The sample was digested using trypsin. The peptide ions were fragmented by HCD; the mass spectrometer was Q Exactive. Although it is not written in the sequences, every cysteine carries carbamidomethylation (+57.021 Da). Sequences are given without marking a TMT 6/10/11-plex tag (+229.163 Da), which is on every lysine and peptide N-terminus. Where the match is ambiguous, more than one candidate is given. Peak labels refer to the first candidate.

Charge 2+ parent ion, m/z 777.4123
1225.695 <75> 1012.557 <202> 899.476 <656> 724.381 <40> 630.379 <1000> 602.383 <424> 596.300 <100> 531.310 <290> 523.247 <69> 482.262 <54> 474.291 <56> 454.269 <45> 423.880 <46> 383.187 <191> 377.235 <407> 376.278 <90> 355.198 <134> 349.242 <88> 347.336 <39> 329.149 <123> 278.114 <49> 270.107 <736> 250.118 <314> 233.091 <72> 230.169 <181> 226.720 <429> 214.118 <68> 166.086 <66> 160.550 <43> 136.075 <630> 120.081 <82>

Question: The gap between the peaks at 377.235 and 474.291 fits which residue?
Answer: For a gap of 97.056, the match is proline (P), with residue mass 97.053.

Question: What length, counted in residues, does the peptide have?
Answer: Its length is 12 residues.

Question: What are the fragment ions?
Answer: 166.086 [y1]; 329.149 [y2]; 377.235 [b1]; 474.291 [b2]; 531.310 [b3]; 630.379 [b4]; 899.476 [b7]; 1012.557 [b8]; 1225.695 [b10]; 349.242 [a1]; 602.383 [a4]; 214.118 [internal VN]; 250.118 [internal NY-CO]; 270.107 [internal PGD]; 278.114 [internal NY]; 383.187 [internal PGDL]; 482.262 [internal PGDLV]; 523.247 [internal PGVPGD]; 596.300 [internal PGDLVN]; 120.081 [imm(F)]; 136.075 [imm(Y)]; 230.169 [intact tag]

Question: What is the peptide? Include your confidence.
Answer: FPGVPGDLVNYF
Chance of being right: 99%
Other possibilities: none found

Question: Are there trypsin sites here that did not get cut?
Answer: The peptide contains none.